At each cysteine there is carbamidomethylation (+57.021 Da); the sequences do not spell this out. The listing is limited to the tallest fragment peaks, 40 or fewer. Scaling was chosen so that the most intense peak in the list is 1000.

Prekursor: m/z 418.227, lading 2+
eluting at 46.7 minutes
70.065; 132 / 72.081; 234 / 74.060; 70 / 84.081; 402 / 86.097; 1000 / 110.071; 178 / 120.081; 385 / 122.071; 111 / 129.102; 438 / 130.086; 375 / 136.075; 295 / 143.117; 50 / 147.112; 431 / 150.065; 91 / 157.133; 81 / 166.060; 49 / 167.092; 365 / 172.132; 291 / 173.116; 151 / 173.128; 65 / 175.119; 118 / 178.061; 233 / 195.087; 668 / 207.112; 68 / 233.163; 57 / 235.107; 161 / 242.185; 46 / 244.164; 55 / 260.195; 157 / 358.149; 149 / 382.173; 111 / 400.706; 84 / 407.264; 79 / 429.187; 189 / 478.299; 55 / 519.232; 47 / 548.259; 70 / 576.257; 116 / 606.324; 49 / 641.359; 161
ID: GHYAFLK (prob. 95%)
Modifications: none
Formula: C41H58N10O9
Intensity explained: 76%
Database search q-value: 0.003
Identified fragments: 84.081: immonium K-NH3; 86.097: immonium L/I; 110.071: immonium H; 120.081: immonium F; 129.102: y(1)-H2O; 130.086: y(1)-NH3; 136.075: immonium Y; 147.112: y(1); 167.092: a(2); 195.087: b(2); 207.112: YA-CO internal; 235.107: YA internal; 242.185: y(2)-H2O; 260.195: y(2); 358.149: b(3); 382.173: YAF internal; 407.264: y(3); 429.187: b(4); 478.299: y(4); 519.232: HYAF internal; 548.259: a(5); 576.257: b(5); 641.359: y(5)

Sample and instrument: The protein sample was treated with trypsin for digestion. How were the spectra acquired? On Q Exactive, using HCD.